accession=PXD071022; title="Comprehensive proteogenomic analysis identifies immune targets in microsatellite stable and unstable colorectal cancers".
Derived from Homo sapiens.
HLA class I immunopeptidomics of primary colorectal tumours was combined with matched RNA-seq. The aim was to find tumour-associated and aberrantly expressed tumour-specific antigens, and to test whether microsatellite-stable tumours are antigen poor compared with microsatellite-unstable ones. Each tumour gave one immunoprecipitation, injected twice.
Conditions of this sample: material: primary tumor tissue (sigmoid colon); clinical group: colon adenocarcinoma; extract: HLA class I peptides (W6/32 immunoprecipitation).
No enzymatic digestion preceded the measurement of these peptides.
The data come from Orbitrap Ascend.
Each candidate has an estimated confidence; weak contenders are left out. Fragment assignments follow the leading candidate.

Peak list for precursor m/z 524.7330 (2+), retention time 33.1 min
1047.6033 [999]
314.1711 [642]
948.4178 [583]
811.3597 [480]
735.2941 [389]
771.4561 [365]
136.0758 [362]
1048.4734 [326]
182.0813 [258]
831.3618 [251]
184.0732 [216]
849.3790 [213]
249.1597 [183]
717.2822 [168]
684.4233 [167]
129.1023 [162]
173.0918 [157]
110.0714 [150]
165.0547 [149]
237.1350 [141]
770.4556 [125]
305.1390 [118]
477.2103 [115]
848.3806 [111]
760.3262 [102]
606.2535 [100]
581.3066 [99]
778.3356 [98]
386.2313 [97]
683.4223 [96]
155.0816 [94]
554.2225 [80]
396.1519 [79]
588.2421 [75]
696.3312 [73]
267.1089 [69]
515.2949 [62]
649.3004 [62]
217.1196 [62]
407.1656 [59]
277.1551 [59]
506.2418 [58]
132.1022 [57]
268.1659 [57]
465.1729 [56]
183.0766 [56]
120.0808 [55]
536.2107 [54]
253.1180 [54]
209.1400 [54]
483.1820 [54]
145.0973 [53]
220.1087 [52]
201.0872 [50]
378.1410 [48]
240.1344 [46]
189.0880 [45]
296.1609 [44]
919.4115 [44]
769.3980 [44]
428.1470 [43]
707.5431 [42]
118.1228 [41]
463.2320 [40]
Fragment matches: Imm-H 110.0714, Imm-Y 136.0758, a2 173.0918, y1 182.0813, b2-H2O 183.0766, b2 201.0872, y2 253.1180, b3-H2O 296.1609, b3 314.1711, int(EEH-H2O) 378.1410, int(EEH) 396.1519, y4 477.2103, int(EEHS) 483.1820, y5-H2O 588.2421, y5 606.2535, y6-H2O 717.2822, y6 735.2941, b7-H2O 778.3356, y7 848.3806, b8-H2O 849.3790, y8 919.4115
Shortlist:
#1 EAIEEHSAY [high]
PTMs: none | Calculated monoisotopic mass: 1047.4509 Da | Share of listed intensity explained: 35% | Backbone bonds with an ion: 7 of 8 | Protein: Oxysterol-binding protein-related protein 1 (OSBPL1A, Q9BXW6) | Organism: Homo sapiens | Order not fixed by the main ion series: H6-S7